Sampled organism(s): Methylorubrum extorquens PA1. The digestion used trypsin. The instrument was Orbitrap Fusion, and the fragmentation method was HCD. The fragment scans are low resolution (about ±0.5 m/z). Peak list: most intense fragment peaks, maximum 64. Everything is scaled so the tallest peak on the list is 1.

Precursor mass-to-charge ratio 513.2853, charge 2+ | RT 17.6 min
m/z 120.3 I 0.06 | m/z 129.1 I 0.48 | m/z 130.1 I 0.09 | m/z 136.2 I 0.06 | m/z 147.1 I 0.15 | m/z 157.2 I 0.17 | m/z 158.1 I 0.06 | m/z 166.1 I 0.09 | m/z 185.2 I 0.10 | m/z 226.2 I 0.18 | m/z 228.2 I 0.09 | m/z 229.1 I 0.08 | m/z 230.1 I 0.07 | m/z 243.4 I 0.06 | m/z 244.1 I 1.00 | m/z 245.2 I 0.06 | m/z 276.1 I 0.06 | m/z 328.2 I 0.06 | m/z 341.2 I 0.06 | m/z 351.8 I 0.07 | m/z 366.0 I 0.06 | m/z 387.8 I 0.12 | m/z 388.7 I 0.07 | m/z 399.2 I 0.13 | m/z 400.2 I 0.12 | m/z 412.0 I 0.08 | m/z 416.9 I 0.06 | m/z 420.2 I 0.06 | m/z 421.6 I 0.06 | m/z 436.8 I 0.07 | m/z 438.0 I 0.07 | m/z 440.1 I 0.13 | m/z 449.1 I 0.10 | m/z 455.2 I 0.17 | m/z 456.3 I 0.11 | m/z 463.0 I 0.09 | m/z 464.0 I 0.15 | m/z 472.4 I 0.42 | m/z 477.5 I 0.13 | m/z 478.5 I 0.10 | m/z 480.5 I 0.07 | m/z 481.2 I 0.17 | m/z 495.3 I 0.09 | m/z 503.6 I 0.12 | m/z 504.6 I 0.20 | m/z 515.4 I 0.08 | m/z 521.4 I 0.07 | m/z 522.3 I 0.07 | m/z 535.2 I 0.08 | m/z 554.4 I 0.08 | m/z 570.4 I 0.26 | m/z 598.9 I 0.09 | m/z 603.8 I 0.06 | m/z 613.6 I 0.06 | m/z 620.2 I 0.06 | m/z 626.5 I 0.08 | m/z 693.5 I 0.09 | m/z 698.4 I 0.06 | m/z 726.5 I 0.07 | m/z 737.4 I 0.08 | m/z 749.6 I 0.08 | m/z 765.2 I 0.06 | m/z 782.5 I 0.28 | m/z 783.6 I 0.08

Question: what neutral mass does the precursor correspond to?
Take the m/z, subtract 1.00728, multiply what remains by 2, and you get 1024.556 Da.

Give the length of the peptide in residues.
Length: 9 residues.

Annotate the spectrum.
y1 147.1
y2 244.1
y6 698.4
b3 328.2
b7 782.5
y1-H2O 129.1
y2-H2O 226.2
y3-H2O 341.2
y4 or b4 456.3
b5 or y5 570.4
precursor-H2O(2+) 504.6
b7+i 783.6

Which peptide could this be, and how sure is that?
IDVKNPDPK
Probability correct: 0.99